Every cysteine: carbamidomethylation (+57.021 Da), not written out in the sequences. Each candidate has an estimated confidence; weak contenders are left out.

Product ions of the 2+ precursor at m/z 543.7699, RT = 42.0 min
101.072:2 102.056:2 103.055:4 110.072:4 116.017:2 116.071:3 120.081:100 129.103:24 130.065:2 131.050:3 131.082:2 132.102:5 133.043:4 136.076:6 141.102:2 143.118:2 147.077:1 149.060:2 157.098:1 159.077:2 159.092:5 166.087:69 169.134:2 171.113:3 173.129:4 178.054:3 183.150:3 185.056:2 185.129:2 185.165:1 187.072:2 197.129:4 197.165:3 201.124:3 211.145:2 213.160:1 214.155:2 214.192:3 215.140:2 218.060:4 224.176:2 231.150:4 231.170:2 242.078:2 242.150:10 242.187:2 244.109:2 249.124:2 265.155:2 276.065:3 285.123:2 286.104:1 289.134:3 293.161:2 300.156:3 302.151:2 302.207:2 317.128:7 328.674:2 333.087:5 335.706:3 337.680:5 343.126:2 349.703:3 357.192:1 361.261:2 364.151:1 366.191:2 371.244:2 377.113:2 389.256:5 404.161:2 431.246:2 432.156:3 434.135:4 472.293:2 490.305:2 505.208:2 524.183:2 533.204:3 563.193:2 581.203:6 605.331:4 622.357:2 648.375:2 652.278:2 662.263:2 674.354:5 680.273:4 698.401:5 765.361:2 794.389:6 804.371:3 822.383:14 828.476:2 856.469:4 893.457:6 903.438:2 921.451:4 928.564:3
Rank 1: KIFTDCGVF
P(correct): 0.99
Close rivals: none found
Modified residues: only the fixed ones | Molecular formula: C50H75N11O14S | Theoretical neutral mass: 1085.5216 Da | Explained intensity: 63% | Bonds covered: 7 of 8 | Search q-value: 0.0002 | Precursor neutral mass: 1085.525 Da | Residues the ladder does not order: K1-I2
Matched peaks: 120.081 imm(F), 129.103 int(GV-CO), 133.043 imm(C(cam)), 157.098 int(GV), 166.087 y1, 214.192 a2, 218.060 int(CG), 224.176 b2-H2O, 242.187 b2, 249.124 int(FT), 265.155 y2, 276.065 int(DC), 317.128 int(CGV), 333.087 int(DCG), 361.261 a3, 364.151 int(FTD), 371.244 b3-H2O, 377.113 int(TDC), 389.256 b3, 432.156 int(DCGV), 434.135 int(TDCG), 472.293 b4-H2O, 490.305 b4, 524.183 int(FTDC), 605.331 b5, 680.273 y6-H2O, 765.361 b6, 794.389 a7, 804.371 b7-H2O, 822.383 b7, 893.457 a8, 903.438 b8-H2O, 921.451 b8

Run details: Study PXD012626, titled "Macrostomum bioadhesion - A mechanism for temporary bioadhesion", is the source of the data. The sample was prepared from Macrostomum lignano. Conditions of this sample: strain: DV1; material: tail tissue; extract: deglycosylated. The proteins were cleaved with Lys-N. Acquisition details: instrument Q Exactive, fragmentation HCD.